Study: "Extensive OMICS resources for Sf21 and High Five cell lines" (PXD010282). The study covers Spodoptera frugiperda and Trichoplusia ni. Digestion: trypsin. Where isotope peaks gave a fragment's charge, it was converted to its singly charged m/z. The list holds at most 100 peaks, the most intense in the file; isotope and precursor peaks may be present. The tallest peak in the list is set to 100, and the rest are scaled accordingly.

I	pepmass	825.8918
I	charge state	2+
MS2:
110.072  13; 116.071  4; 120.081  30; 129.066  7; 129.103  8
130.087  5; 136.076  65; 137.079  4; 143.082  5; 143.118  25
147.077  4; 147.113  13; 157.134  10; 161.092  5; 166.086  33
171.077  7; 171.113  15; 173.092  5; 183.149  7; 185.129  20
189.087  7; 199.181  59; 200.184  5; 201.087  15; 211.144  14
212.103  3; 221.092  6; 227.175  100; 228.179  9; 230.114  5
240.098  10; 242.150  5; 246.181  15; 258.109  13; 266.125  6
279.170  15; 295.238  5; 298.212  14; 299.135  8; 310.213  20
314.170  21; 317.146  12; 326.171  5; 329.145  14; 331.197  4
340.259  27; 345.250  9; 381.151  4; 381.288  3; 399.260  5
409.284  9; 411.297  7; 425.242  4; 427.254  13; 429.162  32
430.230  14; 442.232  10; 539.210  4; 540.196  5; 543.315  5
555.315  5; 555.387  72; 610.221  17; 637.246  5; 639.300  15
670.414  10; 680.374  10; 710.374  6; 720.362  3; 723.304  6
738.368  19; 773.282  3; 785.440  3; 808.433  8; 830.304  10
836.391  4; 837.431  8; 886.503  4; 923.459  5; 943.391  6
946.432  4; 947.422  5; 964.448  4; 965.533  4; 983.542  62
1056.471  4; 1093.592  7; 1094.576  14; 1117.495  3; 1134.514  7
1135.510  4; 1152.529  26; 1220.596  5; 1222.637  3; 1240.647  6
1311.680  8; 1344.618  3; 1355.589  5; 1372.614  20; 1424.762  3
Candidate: STQLIHQDNDYGLF
How sure: firm
Modified residues: none
Monoisotopic mass: 1649.7686 Da
Error: +0.3 ppm
Cleavages seen: 10 of 13
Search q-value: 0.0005
Termini: one end was not made by the enzyme
Stretches of unproven order: S1-T2, N9-D10, Y11-G12
Annotated peaks:
mz,ion
166.086,y1
279.170,y2
189.087,b2
317.146,b3
430.230,b4
543.315,b5
680.374,b6
808.433,b7
923.459,b8
1152.529,b10
1372.614,b12
171.077,b2-18
299.135,b3-18
1134.514,b10-18
1355.589,b12-17
161.092,a2
1344.618,a12
381.151,HQD internal
110.072,imm(H)
120.081,imm(F)
136.076,imm(Y)
137.079,imm(Y)+i
1135.510,b10-18+i